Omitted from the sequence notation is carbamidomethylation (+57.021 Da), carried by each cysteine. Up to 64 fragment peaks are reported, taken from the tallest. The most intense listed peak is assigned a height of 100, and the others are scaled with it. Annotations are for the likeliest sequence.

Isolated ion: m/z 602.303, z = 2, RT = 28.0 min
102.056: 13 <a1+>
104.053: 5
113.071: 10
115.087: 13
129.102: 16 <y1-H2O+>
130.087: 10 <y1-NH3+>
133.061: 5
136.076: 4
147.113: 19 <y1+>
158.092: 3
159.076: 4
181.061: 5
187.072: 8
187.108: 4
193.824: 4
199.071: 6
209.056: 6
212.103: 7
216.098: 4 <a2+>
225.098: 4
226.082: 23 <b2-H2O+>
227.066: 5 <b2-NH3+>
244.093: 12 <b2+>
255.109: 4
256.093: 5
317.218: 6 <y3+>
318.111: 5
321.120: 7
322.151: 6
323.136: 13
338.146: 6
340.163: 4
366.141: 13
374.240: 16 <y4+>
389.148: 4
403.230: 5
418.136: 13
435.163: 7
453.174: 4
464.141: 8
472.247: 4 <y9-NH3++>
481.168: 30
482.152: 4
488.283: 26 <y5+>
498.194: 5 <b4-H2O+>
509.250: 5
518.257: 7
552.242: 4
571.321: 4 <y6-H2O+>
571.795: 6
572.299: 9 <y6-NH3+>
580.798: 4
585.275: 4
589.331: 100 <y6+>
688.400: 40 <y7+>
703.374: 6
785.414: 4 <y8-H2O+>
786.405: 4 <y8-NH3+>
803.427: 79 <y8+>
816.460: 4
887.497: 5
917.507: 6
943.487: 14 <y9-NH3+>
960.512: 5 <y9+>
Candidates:
- ENR[+0.9840]DVTNGGIK - 0.99
Modifications: citrullination on R3; Share of listed intensity explained: 60%; Bond coverage: 8 of 10; From protein: Beta/gamma crystallin domain-containing protein 1 (CRYBG1, Q9Y4K1); Precursor neutral mass: 1202.591 Da; Order not fixed by the main ion series: E1-N2, G9-I10

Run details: The sample is from Homo sapiens. Recorded for this sample: material: saliva; clinical group: healthy; fraction: 3. Proteins were subjected to digestion with trypsin. The fragmentation method was HCD.